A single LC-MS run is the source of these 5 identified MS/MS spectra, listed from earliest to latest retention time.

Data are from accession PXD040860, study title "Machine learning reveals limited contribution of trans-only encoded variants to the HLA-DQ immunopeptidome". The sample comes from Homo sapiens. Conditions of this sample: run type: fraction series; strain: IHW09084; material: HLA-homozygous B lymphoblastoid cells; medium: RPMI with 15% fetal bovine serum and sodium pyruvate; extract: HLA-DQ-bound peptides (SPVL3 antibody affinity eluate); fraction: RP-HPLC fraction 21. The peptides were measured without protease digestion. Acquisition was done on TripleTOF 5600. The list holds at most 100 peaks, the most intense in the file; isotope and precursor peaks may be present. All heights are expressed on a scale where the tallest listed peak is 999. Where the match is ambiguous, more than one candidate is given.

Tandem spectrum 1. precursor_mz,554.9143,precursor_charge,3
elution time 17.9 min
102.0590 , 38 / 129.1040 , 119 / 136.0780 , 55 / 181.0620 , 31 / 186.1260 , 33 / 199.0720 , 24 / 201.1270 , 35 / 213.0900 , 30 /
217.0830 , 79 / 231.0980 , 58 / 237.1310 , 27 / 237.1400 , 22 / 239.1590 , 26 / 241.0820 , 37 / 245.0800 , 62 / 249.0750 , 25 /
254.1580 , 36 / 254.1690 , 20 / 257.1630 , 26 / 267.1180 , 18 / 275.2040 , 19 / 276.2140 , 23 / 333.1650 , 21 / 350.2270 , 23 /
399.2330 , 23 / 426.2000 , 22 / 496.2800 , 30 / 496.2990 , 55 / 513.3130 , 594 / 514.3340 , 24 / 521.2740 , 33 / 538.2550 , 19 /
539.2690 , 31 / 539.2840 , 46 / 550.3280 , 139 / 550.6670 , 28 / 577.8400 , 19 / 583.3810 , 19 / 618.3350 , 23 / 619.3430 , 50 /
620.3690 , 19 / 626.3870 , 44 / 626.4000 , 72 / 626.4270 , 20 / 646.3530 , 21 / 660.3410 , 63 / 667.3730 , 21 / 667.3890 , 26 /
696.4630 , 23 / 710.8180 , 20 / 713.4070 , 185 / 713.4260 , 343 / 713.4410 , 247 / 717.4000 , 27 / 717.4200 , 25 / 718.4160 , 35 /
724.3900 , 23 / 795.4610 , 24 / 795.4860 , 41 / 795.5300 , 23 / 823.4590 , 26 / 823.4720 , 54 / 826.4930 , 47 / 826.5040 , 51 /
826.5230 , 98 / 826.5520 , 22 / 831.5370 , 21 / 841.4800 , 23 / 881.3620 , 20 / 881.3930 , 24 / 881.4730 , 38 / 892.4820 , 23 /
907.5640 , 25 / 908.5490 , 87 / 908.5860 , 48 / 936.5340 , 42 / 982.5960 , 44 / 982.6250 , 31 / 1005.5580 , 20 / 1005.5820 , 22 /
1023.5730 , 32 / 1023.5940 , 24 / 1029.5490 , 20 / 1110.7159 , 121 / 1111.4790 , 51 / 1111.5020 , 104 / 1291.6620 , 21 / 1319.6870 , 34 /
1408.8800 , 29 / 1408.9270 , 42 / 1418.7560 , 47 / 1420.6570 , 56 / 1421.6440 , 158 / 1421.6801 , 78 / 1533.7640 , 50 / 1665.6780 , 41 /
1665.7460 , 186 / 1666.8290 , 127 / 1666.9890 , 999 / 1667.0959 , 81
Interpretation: DEDEM[Oxidation]FYVDLDKK - 90%
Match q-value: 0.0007 | Protein match: HLA class II histocompatibility antigen, DP alpha 1 chain (HLA-DPA1, P20036)
Fragment assignments:
- y1-H2O, 129.1040
- a2, 217.0830
- b2, 245.0800
- imm(Y), 136.0780
- y6, 717.4200
- y5, 618.3350
- y2, 275.2040

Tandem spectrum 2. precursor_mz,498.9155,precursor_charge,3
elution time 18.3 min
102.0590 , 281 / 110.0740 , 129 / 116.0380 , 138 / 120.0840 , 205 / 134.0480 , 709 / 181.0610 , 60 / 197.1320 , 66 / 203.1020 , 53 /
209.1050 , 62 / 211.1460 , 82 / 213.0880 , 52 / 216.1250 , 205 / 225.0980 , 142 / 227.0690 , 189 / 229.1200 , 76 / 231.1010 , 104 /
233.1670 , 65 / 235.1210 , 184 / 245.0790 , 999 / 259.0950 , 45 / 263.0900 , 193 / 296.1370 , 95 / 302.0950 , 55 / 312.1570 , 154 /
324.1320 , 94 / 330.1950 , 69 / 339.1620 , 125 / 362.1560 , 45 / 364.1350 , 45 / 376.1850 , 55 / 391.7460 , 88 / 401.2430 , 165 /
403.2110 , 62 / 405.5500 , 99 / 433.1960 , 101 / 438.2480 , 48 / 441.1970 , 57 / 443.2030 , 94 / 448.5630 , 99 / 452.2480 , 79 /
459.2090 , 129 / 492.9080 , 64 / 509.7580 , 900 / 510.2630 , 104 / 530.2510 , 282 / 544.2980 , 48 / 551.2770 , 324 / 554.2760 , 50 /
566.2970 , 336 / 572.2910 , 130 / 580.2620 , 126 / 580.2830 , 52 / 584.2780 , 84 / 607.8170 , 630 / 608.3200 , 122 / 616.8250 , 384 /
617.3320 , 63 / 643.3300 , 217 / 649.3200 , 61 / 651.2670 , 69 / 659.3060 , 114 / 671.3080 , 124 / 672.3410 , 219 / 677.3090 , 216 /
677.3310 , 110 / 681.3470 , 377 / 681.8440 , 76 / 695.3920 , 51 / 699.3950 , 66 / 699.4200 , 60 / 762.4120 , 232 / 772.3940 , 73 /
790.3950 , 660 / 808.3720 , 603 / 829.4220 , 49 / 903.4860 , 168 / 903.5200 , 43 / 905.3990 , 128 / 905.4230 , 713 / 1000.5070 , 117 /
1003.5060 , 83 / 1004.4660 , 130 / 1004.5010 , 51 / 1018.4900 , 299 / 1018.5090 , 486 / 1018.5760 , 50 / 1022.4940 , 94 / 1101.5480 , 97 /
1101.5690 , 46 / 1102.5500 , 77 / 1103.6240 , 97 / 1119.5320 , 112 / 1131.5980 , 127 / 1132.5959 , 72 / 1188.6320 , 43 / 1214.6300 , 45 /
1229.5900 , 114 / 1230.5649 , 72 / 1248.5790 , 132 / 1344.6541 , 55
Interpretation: IPHSHAFIDLTED - 99%
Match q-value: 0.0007 | Protein match: T-cell immunomodulatory protein (ITFG1, Q8TB96)
Fragment assignments:
- y2-H2O, 245.0790
- b9^2, 509.7580
- y8-H2O, 905.4230
- b7, 790.3950
- b11-H2O^2, 607.8170
- b9, 1018.5090
- b11^2, 616.8250
- b12^2, 681.3470
- b10^2, 566.2970
- internal PHSHA, 530.2510
- b12-H2O^2, 672.3410
- b6, 643.3300
- y2, 263.0900
- internal PH, 235.1210
- b8, 903.4860
- internal HS, 225.0980
- b5, 572.2910
- imm(H), 110.0740
- y4-H2O, 459.2090
- b10, 1131.5980
- b11-H2O^2 13C, 608.3200
- b9-H2O, 1000.5070
- b9^2 13C, 510.2630
- internal HSHA, 433.1960
- internal SHA, 296.1370
- internal SHAF, 443.2030
- b2, 211.1460
- b8^2, 452.2480
- b12^2 13C, 681.8440
- internal ID, 229.1200
- b7-H2O, 772.3940
- b10 13C, 1132.5959
- b3-H2O, 330.1950
- precursor-H2O^3, 492.9080
- b11^2 13C, 617.3320
- internal HA, 209.1050
- internal FID, 376.1850
- b5-H2O, 554.2760
- a5, 544.2980
- b11-H2O, 1214.6300
- internal HSH, 362.1560
- y3, 364.1350

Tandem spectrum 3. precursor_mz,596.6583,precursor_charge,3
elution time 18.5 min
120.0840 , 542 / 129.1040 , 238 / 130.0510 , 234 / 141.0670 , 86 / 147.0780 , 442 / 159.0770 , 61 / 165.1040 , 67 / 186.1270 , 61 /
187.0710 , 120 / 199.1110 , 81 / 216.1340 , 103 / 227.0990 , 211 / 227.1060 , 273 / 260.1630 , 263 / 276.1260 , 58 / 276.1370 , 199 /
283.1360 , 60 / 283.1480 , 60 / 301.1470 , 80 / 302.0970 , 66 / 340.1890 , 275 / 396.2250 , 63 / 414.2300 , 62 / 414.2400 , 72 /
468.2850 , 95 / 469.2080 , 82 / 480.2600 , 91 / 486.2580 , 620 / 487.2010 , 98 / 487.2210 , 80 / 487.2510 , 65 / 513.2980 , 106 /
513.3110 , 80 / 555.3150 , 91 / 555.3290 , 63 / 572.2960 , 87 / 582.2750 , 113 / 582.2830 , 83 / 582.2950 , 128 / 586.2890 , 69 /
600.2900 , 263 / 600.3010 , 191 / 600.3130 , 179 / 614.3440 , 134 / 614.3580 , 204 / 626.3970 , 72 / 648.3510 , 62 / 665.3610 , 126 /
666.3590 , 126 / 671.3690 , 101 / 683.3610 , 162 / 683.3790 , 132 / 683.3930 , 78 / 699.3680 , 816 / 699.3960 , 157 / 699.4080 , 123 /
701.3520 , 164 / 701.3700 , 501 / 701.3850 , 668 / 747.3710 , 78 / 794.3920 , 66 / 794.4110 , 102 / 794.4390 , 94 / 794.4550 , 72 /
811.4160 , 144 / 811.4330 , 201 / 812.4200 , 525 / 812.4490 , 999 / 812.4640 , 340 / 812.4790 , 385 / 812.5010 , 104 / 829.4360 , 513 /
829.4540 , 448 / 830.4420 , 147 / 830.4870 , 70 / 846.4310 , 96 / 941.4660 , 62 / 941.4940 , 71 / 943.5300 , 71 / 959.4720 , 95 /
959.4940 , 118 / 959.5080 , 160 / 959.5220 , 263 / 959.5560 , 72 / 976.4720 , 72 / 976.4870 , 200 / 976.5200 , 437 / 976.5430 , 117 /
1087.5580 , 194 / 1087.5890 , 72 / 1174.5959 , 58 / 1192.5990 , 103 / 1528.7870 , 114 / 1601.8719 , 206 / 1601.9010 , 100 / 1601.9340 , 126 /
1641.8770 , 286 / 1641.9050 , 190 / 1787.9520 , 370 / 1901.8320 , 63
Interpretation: ADDGKIVIFQSKPEIQ - 99%
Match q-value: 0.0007 | Protein match: Transmembrane protein 59 (TMEM59, Q9BXS4)
Fragment assignments:
- b8, 812.4490
- b7, 699.3680
- y6, 701.3850
- y4, 486.2580
- imm(F), 120.0840
- y7-NH3, 812.4200
- y7, 829.4360
- y1, 147.0780
- y8, 976.5200
- precursor, 1787.9520
- b15, 1641.8770
- internal PEI, 340.1890
- y2, 260.1630
- b9, 959.5220
- y1-NH3, 130.0510
- y7-H2O, 811.4330
- internal FQ, 276.1370
- b6, 600.3010
- y7 13C, 830.4420
- y5, 614.3440
- y6-H2O, 683.3790
- b2, 187.0710
- y8-NH3, 959.4940
- b14, 1528.7870
- internal SK, 216.1340
- a7, 671.3690
- y14, 1601.9010
- internal KPEI, 468.2850
- b8-H2O, 794.4390
- b9^2, 480.2600
- b6-H2O, 582.2830
- b5-H2O, 469.2080
- b5, 487.2210
- b10, 1087.5890
- b9-H2O, 941.4940
- b3, 302.0970
- a2, 159.0770
- b11, 1174.5959

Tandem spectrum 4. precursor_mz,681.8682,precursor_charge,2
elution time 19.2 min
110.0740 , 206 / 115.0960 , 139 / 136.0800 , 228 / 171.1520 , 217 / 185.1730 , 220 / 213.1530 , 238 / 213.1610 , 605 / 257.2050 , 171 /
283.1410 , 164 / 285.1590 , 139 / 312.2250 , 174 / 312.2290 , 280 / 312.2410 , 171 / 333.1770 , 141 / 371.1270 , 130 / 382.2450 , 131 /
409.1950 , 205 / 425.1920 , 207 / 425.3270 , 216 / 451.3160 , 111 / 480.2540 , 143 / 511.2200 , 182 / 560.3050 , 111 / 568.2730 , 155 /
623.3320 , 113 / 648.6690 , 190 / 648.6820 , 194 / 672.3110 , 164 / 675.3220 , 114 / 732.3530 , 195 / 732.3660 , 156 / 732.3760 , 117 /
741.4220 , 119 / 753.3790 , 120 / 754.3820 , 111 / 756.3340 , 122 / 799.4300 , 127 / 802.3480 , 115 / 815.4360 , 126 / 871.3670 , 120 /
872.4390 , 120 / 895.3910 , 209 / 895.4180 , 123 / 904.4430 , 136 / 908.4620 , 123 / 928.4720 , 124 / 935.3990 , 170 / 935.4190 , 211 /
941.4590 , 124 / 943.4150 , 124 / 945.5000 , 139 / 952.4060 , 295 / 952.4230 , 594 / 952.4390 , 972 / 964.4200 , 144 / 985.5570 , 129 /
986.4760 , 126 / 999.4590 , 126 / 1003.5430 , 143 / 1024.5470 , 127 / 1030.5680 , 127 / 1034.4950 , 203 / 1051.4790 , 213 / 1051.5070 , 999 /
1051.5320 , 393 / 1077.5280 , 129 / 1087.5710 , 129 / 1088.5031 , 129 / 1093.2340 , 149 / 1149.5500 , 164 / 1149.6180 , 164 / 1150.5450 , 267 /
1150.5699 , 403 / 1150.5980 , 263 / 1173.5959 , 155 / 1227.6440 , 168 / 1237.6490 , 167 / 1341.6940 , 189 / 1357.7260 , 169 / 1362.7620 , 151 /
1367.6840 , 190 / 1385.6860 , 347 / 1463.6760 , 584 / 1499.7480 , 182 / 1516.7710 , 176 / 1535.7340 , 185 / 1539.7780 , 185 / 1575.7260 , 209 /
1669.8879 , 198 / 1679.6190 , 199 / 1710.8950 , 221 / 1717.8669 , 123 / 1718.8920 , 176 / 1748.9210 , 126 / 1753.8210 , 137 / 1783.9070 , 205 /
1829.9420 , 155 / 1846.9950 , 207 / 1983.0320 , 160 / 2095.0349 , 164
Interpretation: VLVVGYGDLNGKE - 99%
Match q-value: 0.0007 | Protein match: Cathepsin S (CTSS, P25774)
Fragment assignments:
- y10, 1051.5070
- y9, 952.4390
- b2, 213.1610
- y11, 1150.5699
- b3, 312.2290
- y9-NH3, 935.4190
- y7, 732.3530
- y3, 333.1770
- b11, 1087.5710
- b10, 1030.5680
- y8, 895.4180
- y12-H2O^2, 623.3320
- y5, 560.3050

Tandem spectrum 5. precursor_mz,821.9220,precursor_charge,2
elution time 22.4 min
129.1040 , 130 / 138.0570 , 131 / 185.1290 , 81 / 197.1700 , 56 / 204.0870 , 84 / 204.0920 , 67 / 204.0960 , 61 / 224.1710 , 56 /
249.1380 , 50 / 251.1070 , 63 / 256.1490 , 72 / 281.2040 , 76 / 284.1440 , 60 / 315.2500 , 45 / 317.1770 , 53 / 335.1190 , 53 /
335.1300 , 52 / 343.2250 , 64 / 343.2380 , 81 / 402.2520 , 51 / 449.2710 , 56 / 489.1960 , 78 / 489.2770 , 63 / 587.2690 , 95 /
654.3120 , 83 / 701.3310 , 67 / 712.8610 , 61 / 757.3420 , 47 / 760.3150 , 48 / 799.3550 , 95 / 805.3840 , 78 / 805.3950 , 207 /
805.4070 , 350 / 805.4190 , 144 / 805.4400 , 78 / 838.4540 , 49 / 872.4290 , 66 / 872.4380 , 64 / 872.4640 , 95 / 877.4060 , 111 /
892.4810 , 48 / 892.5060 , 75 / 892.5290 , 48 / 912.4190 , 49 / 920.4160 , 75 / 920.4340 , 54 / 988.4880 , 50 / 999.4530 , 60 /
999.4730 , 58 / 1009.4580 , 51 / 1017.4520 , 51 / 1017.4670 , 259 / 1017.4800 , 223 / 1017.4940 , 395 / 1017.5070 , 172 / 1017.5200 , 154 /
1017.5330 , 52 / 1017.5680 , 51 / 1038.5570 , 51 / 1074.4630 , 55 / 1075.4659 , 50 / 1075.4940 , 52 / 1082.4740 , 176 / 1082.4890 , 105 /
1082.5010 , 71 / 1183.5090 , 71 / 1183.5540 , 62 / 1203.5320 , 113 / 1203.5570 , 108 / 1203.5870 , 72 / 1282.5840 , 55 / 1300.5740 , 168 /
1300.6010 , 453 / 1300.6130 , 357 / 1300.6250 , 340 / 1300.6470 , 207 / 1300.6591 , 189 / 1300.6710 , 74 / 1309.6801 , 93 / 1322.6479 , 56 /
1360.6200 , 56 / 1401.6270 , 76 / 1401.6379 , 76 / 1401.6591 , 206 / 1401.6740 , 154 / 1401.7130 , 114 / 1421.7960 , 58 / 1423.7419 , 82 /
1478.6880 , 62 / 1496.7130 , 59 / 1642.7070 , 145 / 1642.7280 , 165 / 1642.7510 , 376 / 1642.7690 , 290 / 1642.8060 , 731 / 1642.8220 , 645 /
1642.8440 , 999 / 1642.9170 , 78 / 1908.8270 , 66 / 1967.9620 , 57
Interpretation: KITPWPDSRDLDLS - 90%
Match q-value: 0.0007 | Protein match: Cannabinoid receptor 2 (CNR2, P34972)
Fragment assignments:
- precursor, 1642.8440
- y11, 1300.6130
- y7, 805.4070
- y9, 1017.4800
- y12, 1401.6591
- y10, 1203.5570
- b11, 1309.6801
- b3, 343.2380
- y12^2, 701.3310
- b12^2, 712.8610
- y13-H2O, 1496.7130
- y9-H2O, 999.4730
- b2-H2O, 224.1710
- y11-H2O, 1282.5840
- y8, 920.4340
- b7, 838.4540